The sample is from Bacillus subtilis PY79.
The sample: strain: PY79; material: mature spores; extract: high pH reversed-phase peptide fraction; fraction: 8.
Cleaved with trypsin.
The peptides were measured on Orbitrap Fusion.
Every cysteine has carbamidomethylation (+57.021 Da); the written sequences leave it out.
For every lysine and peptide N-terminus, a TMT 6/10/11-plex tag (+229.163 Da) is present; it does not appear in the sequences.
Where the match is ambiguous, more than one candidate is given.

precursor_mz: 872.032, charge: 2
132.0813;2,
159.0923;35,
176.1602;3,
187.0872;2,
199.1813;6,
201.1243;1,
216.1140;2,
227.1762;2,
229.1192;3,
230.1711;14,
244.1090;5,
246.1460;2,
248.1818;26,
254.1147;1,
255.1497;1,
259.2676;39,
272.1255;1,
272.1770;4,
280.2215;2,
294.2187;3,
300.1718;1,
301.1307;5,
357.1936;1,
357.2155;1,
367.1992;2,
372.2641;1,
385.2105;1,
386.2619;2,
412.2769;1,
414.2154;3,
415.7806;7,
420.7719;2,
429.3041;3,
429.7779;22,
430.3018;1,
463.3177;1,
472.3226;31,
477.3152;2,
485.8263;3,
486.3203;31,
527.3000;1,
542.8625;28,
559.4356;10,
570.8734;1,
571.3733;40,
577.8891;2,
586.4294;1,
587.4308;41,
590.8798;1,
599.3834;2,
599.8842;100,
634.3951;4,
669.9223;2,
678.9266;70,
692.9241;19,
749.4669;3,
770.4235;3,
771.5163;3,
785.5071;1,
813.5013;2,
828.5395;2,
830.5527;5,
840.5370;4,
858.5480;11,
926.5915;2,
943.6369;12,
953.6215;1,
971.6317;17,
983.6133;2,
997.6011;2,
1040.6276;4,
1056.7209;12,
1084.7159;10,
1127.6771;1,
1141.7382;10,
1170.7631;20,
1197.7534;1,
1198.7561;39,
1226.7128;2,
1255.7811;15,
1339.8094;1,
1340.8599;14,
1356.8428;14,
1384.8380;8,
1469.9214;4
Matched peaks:
* 246.15 = y2 +IN
* 587.43 = b1 +K
* 771.52 = b3 +PS
* 858.55 = b4 +S
* 971.63 = b5 +I
* 1084.72 = b6 +L
* 542.86 = b6^2+
* 1141.74 = b7 +G
* 571.37 = b7^2+
* 1198.76 = b8 +G
* 599.88 = b8^2+
* 1384.84 = b9 +W
* 692.92 = b9^2+
* 749.47 = b10^2+ +I
* 229.12 = y2-NH3
* 527.30 = y4-H2O
* 840.54 = b4-H2O
* 953.62 = b5-H2O
* 590.88 = b8-H2O^2+
* 559.44 = a1
* 830.55 = a4
* 943.64 = a5
* 1056.72 = a6
* 1170.76 = a8
* 1356.84 = a9
* 199.18 = IL-CO internal
* 201.12 = SI internal
* 216.11 = GW-CO internal
* 227.18 = IL internal
* 244.11 = GW internal
* 254.11 = PSS-H2O internal
* 272.13 = PSS internal
* 272.18 = WI-CO internal
* 300.17 = WI internal
* 301.13 = GGW internal
* 357.19 = GWI internal
* 385.21 = PSSI internal
* 414.22 = LGGW internal
* 159.09 = immonium W
* 230.17 = whole tag
Possible sequences:
#1 KPSSILGGWIIN - near certain, 99%
Modifications: only the fixed ones | Calculated monoisotopic mass: 1742.0496 Da | Intensity explained: 60%